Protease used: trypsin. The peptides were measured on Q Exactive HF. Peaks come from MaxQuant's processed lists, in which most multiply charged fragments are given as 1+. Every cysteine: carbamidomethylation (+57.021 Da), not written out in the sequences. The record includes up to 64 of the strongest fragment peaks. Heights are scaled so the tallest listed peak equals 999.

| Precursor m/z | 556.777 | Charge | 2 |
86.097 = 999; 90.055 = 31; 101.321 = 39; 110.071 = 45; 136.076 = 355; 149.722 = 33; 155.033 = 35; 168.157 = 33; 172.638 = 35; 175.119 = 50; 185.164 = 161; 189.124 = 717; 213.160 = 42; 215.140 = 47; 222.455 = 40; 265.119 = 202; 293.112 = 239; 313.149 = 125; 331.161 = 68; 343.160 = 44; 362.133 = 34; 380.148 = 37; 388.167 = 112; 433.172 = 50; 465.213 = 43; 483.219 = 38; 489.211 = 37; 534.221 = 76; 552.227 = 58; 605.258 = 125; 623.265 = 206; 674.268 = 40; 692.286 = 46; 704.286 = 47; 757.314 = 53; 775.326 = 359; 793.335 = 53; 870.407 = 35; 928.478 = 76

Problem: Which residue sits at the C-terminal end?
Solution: It is alanine (A).

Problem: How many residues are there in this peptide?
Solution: 11 residues long.

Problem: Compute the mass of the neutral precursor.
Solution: That works out to 1111.539 Da: (m/z − 1.00728) × 2.

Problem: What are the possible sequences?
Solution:
1. YESATASTIVA, probability 0.99

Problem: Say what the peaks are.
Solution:
m/z 86.10: imm L/I
m/z 189.12: y2
m/z 136.08: imm Y
m/z 293.11: b2
m/z 623.27: b6
m/z 265.12: a2
m/z 185.16: internal IV-CO
m/z 605.26: b6-H2O
m/z 534.22: b5-H2O
m/z 331.16: internal SATA
m/z 552.23: b5
m/z 793.34: b8-H2O
m/z 433.17: b4-H2O
m/z 215.14: internal TI
m/z 692.29: b7-H2O
m/z 213.16: internal IV
m/z 380.15: b3
m/z 362.13: b3-H2O
m/z 90.06: y1

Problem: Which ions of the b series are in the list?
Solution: b2, b3, b5 and b6.

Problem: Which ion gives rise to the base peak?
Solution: The peak at m/z 86.097 belongs to imm L/I, i.e. the immonium ion of leucine or isoleucine.

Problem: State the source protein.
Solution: Small ribosomal subunit protein uS15 N-terminal domain-containing protein (BJF96_g7501, A0A2J8EFI2), residues 141 to 151.